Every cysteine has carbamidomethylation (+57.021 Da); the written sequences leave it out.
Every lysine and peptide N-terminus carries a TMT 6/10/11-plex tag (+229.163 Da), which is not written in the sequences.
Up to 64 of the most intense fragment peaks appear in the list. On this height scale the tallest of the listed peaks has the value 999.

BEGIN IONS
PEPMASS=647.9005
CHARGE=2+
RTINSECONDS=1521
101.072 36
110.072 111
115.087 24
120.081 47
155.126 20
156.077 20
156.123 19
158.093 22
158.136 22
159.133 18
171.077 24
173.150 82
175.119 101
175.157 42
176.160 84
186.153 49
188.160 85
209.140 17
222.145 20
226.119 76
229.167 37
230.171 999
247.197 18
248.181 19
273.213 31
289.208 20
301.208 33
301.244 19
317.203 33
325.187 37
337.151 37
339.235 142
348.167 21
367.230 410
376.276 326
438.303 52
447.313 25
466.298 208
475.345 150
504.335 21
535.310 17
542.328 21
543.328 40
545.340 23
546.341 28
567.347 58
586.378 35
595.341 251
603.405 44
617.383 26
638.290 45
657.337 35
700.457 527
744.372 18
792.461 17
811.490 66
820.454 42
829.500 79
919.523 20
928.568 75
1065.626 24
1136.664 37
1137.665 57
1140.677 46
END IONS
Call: HVEPQVK, very high, 99%
Modifications: only the fixed ones | Calculated mass: 1293.7811 Da | Backbone bonds with an ion: 6 of 6 | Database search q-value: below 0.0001 | Protein: Mitochondrial import inner membrane translocase subunit TIM14 (Dnajc19, Q9CQV7) | Taxon: Mus musculus | Measured neutral mass: 1293.786 Da
Identified fragments: 101.072 is Q immonium, 110.072 is H immonium, 226.119 is internal PQ, 230.171 is tag ion, 325.187 is internal PQV, 339.235 is a1, 367.230 is b1, 376.276 is y1, 438.303 is a2, 466.298 is b2, 475.345 is y2, 567.347 is a3, 586.378 is y3-17, 595.341 is b3, 603.405 is y3, 700.457 is y4, 792.461 is a5, 811.490 is y5-18, 820.454 is b5, 829.500 is y5, 919.523 is b6, 928.568 is y6

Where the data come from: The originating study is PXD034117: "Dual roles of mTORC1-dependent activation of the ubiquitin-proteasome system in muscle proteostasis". The sample comes from Mus musculus. Experimental condition: material: skeletal muscle. Proteins were subjected to digestion with trypsin. Instrument used: Q Exactive HF.